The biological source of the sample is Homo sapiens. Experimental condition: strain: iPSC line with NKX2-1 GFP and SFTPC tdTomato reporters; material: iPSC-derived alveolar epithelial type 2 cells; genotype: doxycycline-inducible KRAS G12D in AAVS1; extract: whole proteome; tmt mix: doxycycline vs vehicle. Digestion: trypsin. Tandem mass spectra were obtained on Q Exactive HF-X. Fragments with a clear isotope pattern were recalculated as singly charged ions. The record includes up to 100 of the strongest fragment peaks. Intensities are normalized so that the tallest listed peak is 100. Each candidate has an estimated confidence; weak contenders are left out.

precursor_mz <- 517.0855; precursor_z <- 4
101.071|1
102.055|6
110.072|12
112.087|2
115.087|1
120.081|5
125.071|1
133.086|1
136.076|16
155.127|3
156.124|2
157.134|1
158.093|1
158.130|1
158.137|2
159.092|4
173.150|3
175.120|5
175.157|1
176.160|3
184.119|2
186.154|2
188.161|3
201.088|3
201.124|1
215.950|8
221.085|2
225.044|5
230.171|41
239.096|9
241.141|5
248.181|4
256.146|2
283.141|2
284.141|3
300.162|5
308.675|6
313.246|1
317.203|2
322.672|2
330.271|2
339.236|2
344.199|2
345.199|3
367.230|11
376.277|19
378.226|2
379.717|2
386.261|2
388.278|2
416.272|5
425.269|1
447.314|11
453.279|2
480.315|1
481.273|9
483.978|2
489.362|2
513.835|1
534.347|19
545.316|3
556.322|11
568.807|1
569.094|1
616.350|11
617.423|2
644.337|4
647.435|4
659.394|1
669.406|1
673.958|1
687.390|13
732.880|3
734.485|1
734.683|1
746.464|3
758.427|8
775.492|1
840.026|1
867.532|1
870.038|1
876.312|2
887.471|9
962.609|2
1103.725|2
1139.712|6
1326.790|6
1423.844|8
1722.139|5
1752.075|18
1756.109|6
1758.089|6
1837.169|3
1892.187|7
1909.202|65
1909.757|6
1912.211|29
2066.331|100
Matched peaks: [(101.071, "imm(Q)"), (102.055, "imm(E)"), (120.081, "imm(F)"), (230.171, "cleaved tag"), (317.203, "a1"), (345.199, "b1"), (376.277, "y1"), (425.269, "b3 2+"), (489.362, "y2"), (617.423, "y3"), (746.464, "y4"), (962.609, "b4"), (1103.725, "y5")]
Top candidate: (tmt)-DK(tmt)FLK(tmt)EQIK(tmt) [90%]
PTMs: a TMT 6/10/11-plex tag on the N-terminus, a TMT 6/10/11-plex tag on K2, a TMT 6/10/11-plex tag on K5 and a TMT 6/10/11-plex tag on K9
Monoisotopic mass: 2064.3118 Da
Error: +0.5 ppm
Matched intensity: 14%
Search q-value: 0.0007
Protein match: Lupus La protein (SSB, P05455)
Location: 33-41
Neutral mass: 2064.313 Da
Residues the ladder does not order: K2-F3